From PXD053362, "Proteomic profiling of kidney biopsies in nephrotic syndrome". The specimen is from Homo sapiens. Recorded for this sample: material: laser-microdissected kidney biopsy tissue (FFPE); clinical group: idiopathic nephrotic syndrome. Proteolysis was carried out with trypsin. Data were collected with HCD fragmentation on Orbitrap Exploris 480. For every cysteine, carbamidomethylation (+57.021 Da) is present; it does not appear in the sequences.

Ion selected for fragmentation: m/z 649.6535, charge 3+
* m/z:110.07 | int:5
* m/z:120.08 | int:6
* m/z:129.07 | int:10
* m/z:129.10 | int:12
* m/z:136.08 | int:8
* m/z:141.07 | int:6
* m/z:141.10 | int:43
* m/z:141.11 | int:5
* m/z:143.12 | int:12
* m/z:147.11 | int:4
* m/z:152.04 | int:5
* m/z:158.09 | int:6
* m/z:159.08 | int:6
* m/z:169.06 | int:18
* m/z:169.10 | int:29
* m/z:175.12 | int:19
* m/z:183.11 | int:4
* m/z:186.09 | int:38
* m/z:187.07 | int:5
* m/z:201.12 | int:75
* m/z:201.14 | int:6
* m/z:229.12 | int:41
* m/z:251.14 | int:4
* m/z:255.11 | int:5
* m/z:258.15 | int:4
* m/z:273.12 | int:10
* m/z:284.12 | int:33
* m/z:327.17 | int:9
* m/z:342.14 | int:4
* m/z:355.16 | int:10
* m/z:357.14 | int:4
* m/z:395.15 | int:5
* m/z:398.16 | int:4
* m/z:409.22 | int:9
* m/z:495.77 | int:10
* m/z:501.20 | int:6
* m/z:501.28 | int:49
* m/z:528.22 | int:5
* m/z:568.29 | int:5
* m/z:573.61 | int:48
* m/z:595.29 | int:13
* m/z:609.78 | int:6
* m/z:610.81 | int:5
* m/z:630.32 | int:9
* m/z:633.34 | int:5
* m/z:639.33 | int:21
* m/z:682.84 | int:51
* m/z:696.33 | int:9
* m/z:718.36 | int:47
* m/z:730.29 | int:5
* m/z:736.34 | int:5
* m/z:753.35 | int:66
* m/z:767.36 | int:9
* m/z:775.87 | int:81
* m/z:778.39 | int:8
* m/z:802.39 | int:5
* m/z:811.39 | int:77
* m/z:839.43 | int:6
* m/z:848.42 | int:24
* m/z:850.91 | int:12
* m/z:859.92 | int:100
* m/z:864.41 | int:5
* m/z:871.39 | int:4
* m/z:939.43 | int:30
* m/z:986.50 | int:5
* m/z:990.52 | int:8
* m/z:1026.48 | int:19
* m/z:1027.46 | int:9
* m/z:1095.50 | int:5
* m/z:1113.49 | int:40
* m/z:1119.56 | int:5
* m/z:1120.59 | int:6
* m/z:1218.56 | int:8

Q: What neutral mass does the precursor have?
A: The calculation (m/z − 1.00728) × 3 returns 1945.939 Da.

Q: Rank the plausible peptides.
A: VEPADASGTEK(+14.02)AFEPATGR, very likely

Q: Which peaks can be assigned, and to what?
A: 120.08 is F immonium; 141.07 is internal AS-H2O; 141.10 is internal PA-CO; 158.09 is y1-NH3; 159.08 is internal AS; 169.10 is internal PA; 175.12 is y1; 187.07 is internal AD; 201.12 is a2; 229.12 is b2; 251.14 is y5++; 284.12 is internal PAD; 327.17 is internal PATG; 355.16 is internal PADA; 495.77 is y9++; 501.28 is y5; 573.61 is y17+++; 610.81 is y11++; 630.32 is y6; 639.33 is y12++; 682.84 is y13++; 718.36 is y14++; 767.36 is y15-NH3++; 775.87 is y15++; 802.39 is y16-H2O++; 811.39 is y16++; 848.42 is y8; 850.91 is y17-H2O++; 859.92 is y17++; 990.52 is y9; 1119.56 is y10